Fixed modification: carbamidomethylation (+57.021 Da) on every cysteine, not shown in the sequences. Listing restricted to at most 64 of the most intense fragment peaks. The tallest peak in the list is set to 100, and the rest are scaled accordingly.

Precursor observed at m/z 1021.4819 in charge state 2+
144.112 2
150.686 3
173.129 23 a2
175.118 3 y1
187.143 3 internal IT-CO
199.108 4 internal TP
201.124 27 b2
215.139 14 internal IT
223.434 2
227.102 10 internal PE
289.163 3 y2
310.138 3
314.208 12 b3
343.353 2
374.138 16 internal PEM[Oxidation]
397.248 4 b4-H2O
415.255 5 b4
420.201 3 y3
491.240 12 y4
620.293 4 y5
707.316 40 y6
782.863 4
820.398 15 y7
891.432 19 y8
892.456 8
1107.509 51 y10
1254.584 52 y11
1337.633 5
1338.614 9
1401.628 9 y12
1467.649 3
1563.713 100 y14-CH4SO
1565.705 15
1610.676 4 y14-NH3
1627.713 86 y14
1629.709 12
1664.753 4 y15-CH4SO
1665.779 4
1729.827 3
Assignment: SLITPEM[Oxidation]FSEAISEAMNR, 0.99
Chemical formula: C86H140N22O31S2
Theoretical neutral mass: 2040.9496 Da
Precursor error: -0.2 ppm
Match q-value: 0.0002
Species: Trichoplusia ni
Observed mass: 2040.949 Da

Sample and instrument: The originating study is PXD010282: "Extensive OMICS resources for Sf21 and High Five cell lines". Organisms in this study: Spodoptera frugiperda and Trichoplusia ni. Recorded for this sample: strain: High Five; material: cells; extract: tryptic peptides, high pH reversed-phase prefractionated; method: MaxQuant Andromeda peak list, HCD FTMS. Digestion of the proteins employed trypsin. Multiply charged fragments may be listed at their singly charged m/z, since the data were charge-deconvoluted.